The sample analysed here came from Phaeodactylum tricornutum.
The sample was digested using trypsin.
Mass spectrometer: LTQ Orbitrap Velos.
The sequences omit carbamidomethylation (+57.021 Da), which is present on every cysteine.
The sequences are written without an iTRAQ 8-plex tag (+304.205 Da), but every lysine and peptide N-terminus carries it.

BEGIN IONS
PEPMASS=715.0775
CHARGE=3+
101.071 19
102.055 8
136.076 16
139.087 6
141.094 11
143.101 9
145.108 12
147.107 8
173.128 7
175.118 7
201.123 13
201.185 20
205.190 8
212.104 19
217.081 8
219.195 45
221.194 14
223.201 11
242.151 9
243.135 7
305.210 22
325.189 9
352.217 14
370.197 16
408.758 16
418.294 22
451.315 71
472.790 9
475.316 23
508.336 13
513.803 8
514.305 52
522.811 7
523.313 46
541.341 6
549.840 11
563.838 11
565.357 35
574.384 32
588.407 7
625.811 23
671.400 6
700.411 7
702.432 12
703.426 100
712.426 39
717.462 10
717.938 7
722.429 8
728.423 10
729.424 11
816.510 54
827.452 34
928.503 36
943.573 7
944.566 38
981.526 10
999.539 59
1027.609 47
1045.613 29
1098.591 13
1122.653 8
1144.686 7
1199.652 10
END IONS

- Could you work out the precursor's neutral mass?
  2142.211 Da, i.e. (m/z − 1.00728) × 3.

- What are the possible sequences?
  - LGVQ(deam)LQTVATDFNK | secure

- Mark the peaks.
  imm Q	101.071
int. TV-CO	173.128
int. TV	201.123
int. TD	217.081
int. LQ	242.151
int. Q(deam)L	243.135
cleaved tag	305.210
b1	418.294
y1	451.315
b2	475.316
y2	565.357
b3	574.384
b4	703.426
y3	712.426
b5	816.510
y4	827.452
y5	928.503
b6	944.566
y6-H2O	981.526
y6	999.539
b7-H2O	1027.609
b7	1045.613
b8	1144.686
y8	1199.652

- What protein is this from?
  Proteasome subunit beta (PHATRDRAFT_30003, B7G8Z3), residues 28 to 41.

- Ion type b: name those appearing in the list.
  b1, b2, b3, b4, b5, b6, b7 and b8.

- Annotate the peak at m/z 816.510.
  Identity of m/z 816.510: b5 - the first 5 residues (LGVQL), charge 1+.